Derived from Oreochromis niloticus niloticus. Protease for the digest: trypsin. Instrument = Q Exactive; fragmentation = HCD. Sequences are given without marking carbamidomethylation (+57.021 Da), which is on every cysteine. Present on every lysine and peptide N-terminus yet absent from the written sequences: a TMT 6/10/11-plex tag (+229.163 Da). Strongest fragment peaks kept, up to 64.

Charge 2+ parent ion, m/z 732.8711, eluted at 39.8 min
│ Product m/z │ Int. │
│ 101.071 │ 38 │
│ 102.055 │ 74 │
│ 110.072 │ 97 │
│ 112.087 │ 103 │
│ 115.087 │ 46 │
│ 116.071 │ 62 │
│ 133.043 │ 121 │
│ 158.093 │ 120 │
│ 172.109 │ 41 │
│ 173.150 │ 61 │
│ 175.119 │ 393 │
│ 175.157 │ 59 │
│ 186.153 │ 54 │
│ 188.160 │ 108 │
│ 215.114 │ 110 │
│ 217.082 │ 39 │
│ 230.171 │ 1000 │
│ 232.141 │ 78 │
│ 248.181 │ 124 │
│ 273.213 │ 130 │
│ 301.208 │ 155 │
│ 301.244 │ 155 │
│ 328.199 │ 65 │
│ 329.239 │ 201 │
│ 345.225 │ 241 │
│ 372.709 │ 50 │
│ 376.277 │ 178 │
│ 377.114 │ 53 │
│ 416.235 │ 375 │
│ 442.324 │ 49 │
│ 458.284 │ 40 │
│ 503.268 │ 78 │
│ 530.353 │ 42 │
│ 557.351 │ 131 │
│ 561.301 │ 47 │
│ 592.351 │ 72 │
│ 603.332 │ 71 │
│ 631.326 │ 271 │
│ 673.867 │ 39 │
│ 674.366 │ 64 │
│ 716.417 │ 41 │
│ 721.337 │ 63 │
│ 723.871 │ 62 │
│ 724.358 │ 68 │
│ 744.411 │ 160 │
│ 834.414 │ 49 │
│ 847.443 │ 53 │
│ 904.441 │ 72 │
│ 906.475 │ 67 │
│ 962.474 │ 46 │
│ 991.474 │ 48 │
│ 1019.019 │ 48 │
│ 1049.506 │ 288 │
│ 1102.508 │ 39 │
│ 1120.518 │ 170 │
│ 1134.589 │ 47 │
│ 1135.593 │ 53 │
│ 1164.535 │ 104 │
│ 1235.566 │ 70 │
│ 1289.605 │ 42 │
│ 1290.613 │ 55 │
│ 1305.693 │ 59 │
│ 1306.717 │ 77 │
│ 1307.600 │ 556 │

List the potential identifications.
ADSQICSEIGR (confidence 99%)

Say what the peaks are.
immonium Q at 101.071, immonium E at 102.055, immonium R-NH3 at 112.087, immonium C(cam) at 133.043, y1-NH3 at 158.093, y1 at 175.119, y2-NH3 at 215.114, SE internal at 217.082, whole tag at 230.171, y2 at 232.141, a1 at 273.213, b1 at 301.208, y3-NH3 at 328.199, y3 at 345.225, CSE internal at 377.114, b2 at 416.235, b3 at 503.268, y5 at 561.301, a4 at 603.332, b4 at 631.326, a5 at 716.417, y6 at 721.337, prec-H2O^2+ at 723.871, prec-NH3^2+ at 724.358, b5 at 744.411, y7 at 834.414, b6 at 904.441, y8 at 962.474, b7 at 991.474, y9 at 1049.506, b8-H2O at 1102.508, b8 at 1120.518, y10 at 1164.535, b10 at 1290.613

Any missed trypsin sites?
No.